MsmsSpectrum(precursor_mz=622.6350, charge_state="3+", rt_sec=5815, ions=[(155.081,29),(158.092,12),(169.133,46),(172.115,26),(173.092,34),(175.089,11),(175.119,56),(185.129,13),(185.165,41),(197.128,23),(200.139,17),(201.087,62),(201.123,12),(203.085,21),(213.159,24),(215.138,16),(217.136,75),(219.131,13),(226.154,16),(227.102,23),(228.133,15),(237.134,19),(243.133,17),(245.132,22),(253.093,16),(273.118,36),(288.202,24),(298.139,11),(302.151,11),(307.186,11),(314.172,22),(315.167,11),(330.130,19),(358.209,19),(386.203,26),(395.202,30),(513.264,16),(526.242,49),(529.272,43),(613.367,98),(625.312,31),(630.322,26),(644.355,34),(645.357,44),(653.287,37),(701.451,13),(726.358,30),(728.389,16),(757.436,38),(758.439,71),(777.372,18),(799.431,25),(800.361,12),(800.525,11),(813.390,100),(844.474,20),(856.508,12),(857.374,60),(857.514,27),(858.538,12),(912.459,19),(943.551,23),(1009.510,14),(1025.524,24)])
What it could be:
#1 VHDTEAFGPVSTVMGYR, very strong, 99%
PTMs: none
Intensity explained: 27%
Cleavages seen: 11 of 16
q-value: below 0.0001
Species: Ruegeria pomeroyi
Observed mass: 1864.883 Da
Stretches of unproven order: V1-H2, D3-A6, G15-Y16
Fragment matches: 158.092 y1-NH3, 175.119 y1, 237.134 b2, 302.151 internal-FGP, 395.202 y3, 526.242 y4, 625.312 y5, 653.287 b6, 726.358 y6, 800.361 b7, 813.390 y7, 857.374 b8, 912.459 y8, 1009.510 y9
Likely also present: VLEALAENPEADPVELR [z=3] - 213.159 b2, 288.202 y2, 613.367 y5, 728.389 y6, 799.431 y7, 1025.524 y9

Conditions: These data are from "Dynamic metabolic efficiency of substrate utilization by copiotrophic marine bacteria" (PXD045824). Organisms in this study: Alteromonas macleodii and Ruegeria pomeroyi DSS-3. Experimental condition: strain: DSS-3; material: cells; medium: acetate. Cleavage enzyme: trypsin. Spectra from Orbitrap Fusion.